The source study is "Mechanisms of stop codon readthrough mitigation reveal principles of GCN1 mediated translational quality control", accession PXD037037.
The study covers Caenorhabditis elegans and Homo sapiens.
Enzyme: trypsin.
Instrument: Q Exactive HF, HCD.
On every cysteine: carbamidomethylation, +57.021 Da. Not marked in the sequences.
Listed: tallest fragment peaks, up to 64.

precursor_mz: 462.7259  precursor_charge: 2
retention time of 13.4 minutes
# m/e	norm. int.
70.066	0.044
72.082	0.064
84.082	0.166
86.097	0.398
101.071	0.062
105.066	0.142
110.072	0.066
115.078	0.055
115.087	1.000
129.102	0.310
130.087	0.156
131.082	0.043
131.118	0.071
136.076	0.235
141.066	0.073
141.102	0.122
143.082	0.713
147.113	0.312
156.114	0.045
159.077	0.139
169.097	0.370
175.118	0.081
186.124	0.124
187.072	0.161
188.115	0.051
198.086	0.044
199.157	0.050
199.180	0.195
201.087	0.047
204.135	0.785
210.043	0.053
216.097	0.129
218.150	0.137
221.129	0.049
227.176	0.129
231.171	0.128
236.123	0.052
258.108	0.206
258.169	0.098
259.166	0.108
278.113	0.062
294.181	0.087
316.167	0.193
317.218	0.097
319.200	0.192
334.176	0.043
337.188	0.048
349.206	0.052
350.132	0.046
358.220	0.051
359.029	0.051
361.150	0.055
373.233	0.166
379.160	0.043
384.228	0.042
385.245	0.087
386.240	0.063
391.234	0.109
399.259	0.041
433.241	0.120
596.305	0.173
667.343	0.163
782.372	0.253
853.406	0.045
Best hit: AADAYNTAK, high, 99%
Modified residues: none; Calculated mass: 923.4349 Da; Precursor mass error: +2.6 ppm; Cleavages seen: 8 of 8; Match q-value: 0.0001; Protein match: Plant Late Embryo Abundant (LEA) related (lea-1, H2FLL1); Position in protein: 384-392; Organism: Caenorhabditis elegans; Observed mass: 923.437 Da; Order taken from the database: none
Explained peaks:
* 84.08 = K-NH3 immonium
* 115.09 = a2
* 129.10 = y1-H2O
* 130.09 = y1-NH3
* 136.08 = Y immonium
* 143.08 = b2
* 147.11 = y1
* 218.15 = y2
* 258.11 = b3
* 319.20 = y3
* 334.18 = y6^2
* 350.13 = internal DAY
* 361.15 = internal YNT-H2O
* 379.16 = internal YNT
* 433.24 = y4
* 596.31 = y5
* 667.34 = y6
* 782.37 = y7
* 853.41 = y8